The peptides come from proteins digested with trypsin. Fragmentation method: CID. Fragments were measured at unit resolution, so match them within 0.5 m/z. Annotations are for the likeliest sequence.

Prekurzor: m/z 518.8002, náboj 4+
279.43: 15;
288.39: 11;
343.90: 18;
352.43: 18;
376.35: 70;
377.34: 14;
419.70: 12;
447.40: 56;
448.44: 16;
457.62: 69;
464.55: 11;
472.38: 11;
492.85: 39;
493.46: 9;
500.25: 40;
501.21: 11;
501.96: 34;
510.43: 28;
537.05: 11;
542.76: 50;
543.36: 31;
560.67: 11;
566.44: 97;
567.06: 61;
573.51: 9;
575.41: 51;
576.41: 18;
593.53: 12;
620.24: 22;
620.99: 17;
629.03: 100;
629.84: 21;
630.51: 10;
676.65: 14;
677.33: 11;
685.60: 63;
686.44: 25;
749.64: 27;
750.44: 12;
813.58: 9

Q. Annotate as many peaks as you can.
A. 288.39 is y3++, 352.43 is y4++, 376.35 is y1+, 377.34 is y1+ M+1, 447.40 is y2+, 448.44 is y2+ M+1, 464.55 is b6++, 472.38 is b2+, 573.51 is y8++, 575.41 is y3+, 576.41 is y3+ M+1, 593.53 is b8++, 629.03 is b9++, 676.65 is b10-H2O++, 685.60 is b10++, 749.64 is b11++, 813.58 is b12++

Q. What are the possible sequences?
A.
  NK(tmt)LNDLEEALQQAK(tmt) (99%)